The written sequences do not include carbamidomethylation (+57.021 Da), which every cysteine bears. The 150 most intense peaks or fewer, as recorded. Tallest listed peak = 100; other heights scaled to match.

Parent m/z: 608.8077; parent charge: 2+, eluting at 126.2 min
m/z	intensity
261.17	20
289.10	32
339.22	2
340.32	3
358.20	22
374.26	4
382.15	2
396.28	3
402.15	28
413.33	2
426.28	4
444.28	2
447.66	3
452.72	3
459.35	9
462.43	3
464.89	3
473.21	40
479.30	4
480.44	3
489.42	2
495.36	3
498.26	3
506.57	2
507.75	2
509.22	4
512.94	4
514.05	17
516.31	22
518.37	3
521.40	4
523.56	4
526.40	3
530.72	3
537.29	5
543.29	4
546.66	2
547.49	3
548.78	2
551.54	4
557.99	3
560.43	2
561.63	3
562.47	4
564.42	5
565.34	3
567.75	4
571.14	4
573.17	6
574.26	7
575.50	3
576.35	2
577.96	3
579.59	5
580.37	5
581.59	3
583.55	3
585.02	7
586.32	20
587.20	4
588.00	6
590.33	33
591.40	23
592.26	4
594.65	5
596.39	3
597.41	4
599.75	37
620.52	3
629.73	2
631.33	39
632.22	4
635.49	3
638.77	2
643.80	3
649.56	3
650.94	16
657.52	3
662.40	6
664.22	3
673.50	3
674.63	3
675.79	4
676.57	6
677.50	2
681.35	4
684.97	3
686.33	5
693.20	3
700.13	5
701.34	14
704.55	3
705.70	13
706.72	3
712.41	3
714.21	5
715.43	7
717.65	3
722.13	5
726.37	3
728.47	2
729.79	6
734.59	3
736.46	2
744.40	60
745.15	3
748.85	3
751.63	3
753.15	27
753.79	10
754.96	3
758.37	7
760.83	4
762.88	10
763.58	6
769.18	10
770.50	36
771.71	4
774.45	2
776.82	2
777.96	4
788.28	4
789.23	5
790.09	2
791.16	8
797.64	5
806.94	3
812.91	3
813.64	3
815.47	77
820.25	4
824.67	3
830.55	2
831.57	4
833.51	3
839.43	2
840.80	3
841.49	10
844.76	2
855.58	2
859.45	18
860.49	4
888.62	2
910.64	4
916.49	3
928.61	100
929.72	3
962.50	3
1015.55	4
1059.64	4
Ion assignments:
y2	261.17
y3	358.20
y4	459.35
y5	516.31
y6	631.33
y7	744.40
y8	815.47
y9	928.61
b2	289.10
b3	402.15
b4	473.21
b5	586.32
b6	701.34
b7	758.37
b8	859.45
y5-H2O	498.26
y7-H2O	726.37
b8-H2O	841.49
parent-H2O(2+)	599.75
b5 M+1	587.20
y6 M+1	632.22
b8 M+1	860.49
y9 M+1	929.72
Candidate: [Delta:H(2)C(2)]-MMIALDGTPNK - 0.85
Modified residues: an acetaldehyde adduct on the N-terminus
Theoretical neutral mass: 1215.5992 Da
Mass error: +1.4 ppm
Share of listed intensity explained: 49%
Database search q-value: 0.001
Source protein: Enolase (eno, A6QF85)
Position in protein: 95-105
Order taken from the database: M1-M2, N10-K11

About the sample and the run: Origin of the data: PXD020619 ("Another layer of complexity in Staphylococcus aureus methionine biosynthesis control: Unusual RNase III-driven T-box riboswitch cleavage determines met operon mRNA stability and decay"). Derived from Staphylococcus aureus subsp. aureus str. Newman. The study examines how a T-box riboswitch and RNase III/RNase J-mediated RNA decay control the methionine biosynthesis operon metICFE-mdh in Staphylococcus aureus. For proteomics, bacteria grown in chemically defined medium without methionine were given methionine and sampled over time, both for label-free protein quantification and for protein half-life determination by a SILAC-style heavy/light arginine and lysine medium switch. The protein sample was treated with trypsin for digestion. MS2 fragmentation method: CID. MS2 resolution: low (0.5 m/z tolerance).